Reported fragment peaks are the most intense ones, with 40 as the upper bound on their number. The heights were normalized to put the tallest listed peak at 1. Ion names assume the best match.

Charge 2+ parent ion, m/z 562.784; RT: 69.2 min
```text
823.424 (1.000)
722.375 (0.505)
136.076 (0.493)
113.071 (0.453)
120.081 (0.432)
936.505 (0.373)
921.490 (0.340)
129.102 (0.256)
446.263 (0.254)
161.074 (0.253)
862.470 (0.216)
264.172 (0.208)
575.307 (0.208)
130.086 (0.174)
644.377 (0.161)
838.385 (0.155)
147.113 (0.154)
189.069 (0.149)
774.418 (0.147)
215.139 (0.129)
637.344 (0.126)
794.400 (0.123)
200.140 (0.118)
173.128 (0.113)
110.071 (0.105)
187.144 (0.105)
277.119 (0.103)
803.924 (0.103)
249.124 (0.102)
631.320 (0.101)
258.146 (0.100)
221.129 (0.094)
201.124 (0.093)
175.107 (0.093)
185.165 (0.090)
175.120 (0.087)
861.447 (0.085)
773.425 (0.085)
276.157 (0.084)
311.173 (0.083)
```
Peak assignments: y1 +K (147.113), y2 +E (276.157), y4 +GL (446.263), y5 +E (575.307), y6 +F (722.375), y7 +T (823.424), y8 +I (936.505), b2 +GM (189.069), y1-H2O (129.102), y1-NH3 (130.086), y2-H2O (258.146), a2 (161.074), int(IT-CO) (187.144), int(IT) (215.139), int(TF-CO) (221.129), int(TF) (249.124), int(FE) (277.119), imm F (120.081)
Best hit: GMITFEGLEK
Probability: 99%
Mods: none
Calculated mass: 1123.5583 Da
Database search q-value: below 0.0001
Organism: Sus scrofa
Order not fixed by the main ion series: G1-M2, G7-L8

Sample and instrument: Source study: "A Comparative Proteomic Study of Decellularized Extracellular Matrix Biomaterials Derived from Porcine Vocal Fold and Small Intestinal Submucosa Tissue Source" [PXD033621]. Derived from Sus scrofa. The sample: material: vocal fold; treatment: decellularized. The protease here was trypsin. Instrument = Orbitrap Fusion.